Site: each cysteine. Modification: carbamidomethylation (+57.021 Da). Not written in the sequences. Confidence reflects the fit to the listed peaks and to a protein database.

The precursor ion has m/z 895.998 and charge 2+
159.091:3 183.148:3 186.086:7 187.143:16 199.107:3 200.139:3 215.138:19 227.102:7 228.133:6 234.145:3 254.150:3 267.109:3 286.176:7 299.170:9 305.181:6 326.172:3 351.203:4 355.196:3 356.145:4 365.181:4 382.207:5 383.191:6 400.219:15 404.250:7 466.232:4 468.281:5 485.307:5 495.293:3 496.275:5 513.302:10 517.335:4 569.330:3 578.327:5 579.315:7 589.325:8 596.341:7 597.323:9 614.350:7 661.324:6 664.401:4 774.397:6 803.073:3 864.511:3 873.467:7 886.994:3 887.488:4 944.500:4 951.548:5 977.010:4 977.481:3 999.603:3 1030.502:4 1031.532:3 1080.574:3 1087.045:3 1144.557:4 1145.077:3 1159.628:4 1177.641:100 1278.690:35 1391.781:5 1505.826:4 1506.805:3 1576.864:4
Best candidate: TLANLTPESSLFIVASK (99%)
Chemical formula: C81H135N19O26; Theoretical neutral mass: 1789.9826 Da; Observed mass: 1789.981 Da; Residues the ladder does not order: T1-L2, P7-E8, S10-L11, S16-K17
Interpreted peaks: 186.086 = int AN; 187.143 = a2; 199.107 = int TP; 200.139 = int NL-CO; 215.138 = b2; 227.102 = int PE; 228.133 = int NL; 234.145 = y2; 286.176 = b3; 299.170 = int LAN; 305.181 = y3; 382.207 = b4-H2O; 383.191 = b4-NH3; 400.219 = b4; 404.250 = y4; 485.307 = a5; 495.293 = b5-H2O; 496.275 = b5-NH3; 513.302 = b5; 517.335 = y5; 589.325 = y11++; 596.341 = b6-H2O; 597.323 = b6-NH3; 614.350 = b6; 664.401 = y6; 864.511 = y8; 886.994 = precursor-H2O++; 887.488 = precursor-NH3++; 951.548 = y9; 1159.628 = y11-H2O; 1177.641 = y11; 1278.690 = y12; 1391.781 = y13; 1505.826 = y14; 1576.864 = y15

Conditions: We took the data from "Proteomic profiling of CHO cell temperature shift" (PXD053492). Species sampled: Cricetulus griseus. Conditions of this sample: strain: CHO-K1 (monoclonal antibody producing); material: cells; medium: SFM-II; treatment: temperature shift to 31 °C. Cleaved with trypsin. For these measurements the instrument was Orbitrap Eclipse and fragmentation was done by HCD.